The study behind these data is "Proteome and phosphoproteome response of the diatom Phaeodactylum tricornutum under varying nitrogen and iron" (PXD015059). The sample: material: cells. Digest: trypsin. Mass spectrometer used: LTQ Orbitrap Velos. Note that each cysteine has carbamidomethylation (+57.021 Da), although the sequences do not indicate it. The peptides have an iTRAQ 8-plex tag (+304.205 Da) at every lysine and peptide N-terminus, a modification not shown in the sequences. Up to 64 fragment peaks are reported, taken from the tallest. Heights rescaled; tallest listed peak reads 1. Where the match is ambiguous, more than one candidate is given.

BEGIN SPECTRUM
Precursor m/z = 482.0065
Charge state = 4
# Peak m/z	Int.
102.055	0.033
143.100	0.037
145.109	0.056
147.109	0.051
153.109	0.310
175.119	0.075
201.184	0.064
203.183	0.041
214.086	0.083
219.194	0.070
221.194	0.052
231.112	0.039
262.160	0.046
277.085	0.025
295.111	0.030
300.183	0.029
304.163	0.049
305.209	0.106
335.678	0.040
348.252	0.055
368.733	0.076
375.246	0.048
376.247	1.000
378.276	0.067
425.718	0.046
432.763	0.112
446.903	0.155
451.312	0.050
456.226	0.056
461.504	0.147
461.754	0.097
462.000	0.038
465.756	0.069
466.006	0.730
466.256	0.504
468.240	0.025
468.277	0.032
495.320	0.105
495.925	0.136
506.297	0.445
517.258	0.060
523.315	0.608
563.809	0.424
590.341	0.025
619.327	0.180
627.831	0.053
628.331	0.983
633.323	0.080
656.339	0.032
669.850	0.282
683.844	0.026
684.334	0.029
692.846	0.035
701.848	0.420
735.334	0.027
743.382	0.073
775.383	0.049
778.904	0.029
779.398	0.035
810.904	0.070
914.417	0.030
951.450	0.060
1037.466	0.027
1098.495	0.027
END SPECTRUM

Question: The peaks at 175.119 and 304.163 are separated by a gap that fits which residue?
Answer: The step is 129.044; glutamate (E) has residue mass 129.043 and matches it.

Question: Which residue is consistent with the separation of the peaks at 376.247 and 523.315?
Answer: Gap of 147.068 observed, consistent with residue mass 147.068 for phenylalanine (F).

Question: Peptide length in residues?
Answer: Residues: 10.

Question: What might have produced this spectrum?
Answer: AFM[Oxidation]EDFQKER - very high

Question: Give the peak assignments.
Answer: 175.12 (y1), 304.16 (y2), 368.73 (y3^2+), 432.76 (y4^2+), 506.30 (y5^2+), 563.81 (y6^2+), 628.33 (y7^2+), 701.85 (y8^2+), 468.24 (y8^3+), 775.38 (y9^2+), 517.26 (y9^3+), 376.25 (b1), 523.32 (b2), 914.42 (b5), 619.33 (y7-H2O^2+), 669.85 (y8-CH4SO^2+), 692.85 (y8-H2O^2+), 743.38 (y9-CH4SO^2+), 348.25 (a1), 495.32 (a2), 466.01 (precursor-CH4SO^4+), 277.09 (internal-M[Oxidation]E), 295.11 (internal-FM[Oxidation]), 102.06 (immonium E), 305.21 (tag ion), 466.26 (precursor-CH4SO^4+ 13C)

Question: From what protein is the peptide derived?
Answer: Clathrin light chain (PTTT1_LOCUS8506, A0A8J9T713), residues 127 to 136.